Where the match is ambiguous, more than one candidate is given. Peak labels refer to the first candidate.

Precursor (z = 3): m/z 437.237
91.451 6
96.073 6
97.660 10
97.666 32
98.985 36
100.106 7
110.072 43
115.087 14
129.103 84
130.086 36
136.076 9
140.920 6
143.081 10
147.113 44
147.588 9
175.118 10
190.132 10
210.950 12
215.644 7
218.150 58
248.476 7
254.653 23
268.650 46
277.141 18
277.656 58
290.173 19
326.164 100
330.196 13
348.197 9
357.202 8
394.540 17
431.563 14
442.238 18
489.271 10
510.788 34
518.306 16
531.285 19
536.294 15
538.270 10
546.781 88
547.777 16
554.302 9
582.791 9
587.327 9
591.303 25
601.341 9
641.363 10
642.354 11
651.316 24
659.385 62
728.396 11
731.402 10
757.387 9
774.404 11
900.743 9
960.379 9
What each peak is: 147.11 [y1 +K]; 218.15 [y2 +A]; 659.39 [y6]; 330.20 [y6^2+]; 774.40 [y7 +D]; 147.59 [b2^2+ +HR]; 536.29 [b4 +IE]; 268.65 [b4^2+]; 651.32 [b5 +D]; 326.16 [b5^2+]; 546.78 [b9^2+]; 129.10 [y1-H2O]; 130.09 [y1-NH3]; 642.35 [y6-NH3]; 757.39 [y7-NH3]; 277.14 [b2-NH3]; 538.27 [b9-NH3^2+]; 431.56 [p-NH3^3+]; 442.24 [internal DAVR]; 110.07 [imm(H)]
Peptide call: HRIEDAVRN(+0.98)AK
Chance of being right: 99%
Modified residues: deamidation on N9 | Intensity explained: 58% | Bonds covered: 5 of 10 | Order taken from the database: H1-R2, I3-E4, A6-N9

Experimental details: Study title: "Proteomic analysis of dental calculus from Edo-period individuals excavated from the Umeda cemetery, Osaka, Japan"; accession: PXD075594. Sample conditions: organism: Homo sapiens; material: dental calculus (archaeological). The proteins underwent trypsin digestion. Instrument: Q Exactive Plus, HCD.